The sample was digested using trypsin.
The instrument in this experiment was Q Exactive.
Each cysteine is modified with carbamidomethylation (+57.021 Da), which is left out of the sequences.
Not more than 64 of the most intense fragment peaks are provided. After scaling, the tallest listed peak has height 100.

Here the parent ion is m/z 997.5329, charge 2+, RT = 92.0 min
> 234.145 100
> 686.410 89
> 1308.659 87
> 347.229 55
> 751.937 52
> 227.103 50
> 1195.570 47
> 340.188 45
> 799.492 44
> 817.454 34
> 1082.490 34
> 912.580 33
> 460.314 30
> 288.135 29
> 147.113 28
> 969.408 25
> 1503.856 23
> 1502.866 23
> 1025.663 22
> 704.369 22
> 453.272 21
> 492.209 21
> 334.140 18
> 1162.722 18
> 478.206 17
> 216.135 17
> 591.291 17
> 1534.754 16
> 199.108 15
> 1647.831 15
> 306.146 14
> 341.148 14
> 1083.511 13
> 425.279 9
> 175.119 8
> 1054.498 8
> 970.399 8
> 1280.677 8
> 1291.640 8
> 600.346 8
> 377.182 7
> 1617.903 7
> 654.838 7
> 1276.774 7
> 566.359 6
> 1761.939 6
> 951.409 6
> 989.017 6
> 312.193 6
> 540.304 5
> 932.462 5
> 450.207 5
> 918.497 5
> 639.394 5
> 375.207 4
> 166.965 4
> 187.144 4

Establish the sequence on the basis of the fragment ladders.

Given a precursor m/z of 997.5329 and a charge of 2+, the neutral mass equals 1993.051 Da.

y series read C-terminus first; origin at water plus a proton (19.018):
y1 147.113: +128.095 = K
y2 234.145: +87.032 = S
y3 347.229: +113.084 = L/I
y4 460.314: +113.085 = L/I
y6 686.410: +226.096 = tentatively E + P, order unknown
y7 799.492: +113.082 = L/I
y8 912.580: +113.088 = L/I
y9 1025.663: +113.083 = L/I
y10 1162.722: +137.059 = H
y11 1276.774: +114.052 = N
y13 1502.866: +226.092 = tentatively E + P, order unknown
y14 1617.903: +115.037 = D
Beyond the last y ion, up to the whole peptide (MH+): 376.16 = a stretch that the mass alone does not identify

b ladder, read from the N-terminal end, beginning with a proton (1.007):
b 306.146: +305.139 = a stretch that the mass alone does not identify
b 377.182: +71.036 = A
b 492.209: +115.027 = D
b 969.408: +477.199 = a stretch that the mass alone does not identify
b 1082.490: +113.082 = L/I
b 1195.570: +113.080 = L/I
b 1308.659: +113.089 = L/I
b 1534.754: +226.095 = tentatively E + P, order unknown
b 1647.831: +113.077 = L/I
Beyond the last b ion, up to the whole peptide (MH+, less water): 328.22 = a stretch that the mass alone does not identify

That gives (305.139 Da)AD(226.092 Da)NHLLL(226.095 Da)LLSK; these steps do not settle the rest. L stands for leucine or isoleucine, which have the same mass.

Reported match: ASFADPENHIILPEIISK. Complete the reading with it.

The gap of 305.139 is ASF, calculated 305.138.
The gap of 226.092 is PE, calculated 226.095.
The gap of 226.095 is PE, calculated 226.095.
Peptide mass: 1993.052 Da (calculated).

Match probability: 99%
Marked peaks:
y1: 147.113
y2: 234.145
y3: 347.229
y4: 460.314
y6: 686.410
y7: 799.492
y8: 912.580
y9: 1025.663
y10: 1162.722
y11: 1276.774
y13: 1502.866
y13²⁺: 751.937
y14: 1617.903
y16²⁺: 918.497
b3: 306.146
b4: 377.182
b5: 492.209
b9: 969.408
b10: 1082.490
b11: 1195.570
b12: 1308.659
b12²⁺: 654.838
b14: 1534.754
b15: 1647.831
y2-H2O: 216.135
b3-H2O: 288.135
b9-H2O: 951.409
b12-NH3: 1291.640
a10: 1054.498
p-NH3²⁺: 989.017
int(PE-CO): 199.108
int(PE): 227.103
int(FAD): 334.140
int(LPE): 340.188
int(PEN): 341.148
int(ILPE): 453.272
int(PENH): 478.206
int(PEIIS): 540.304
int(PENHI): 591.291
int(PENHII): 704.369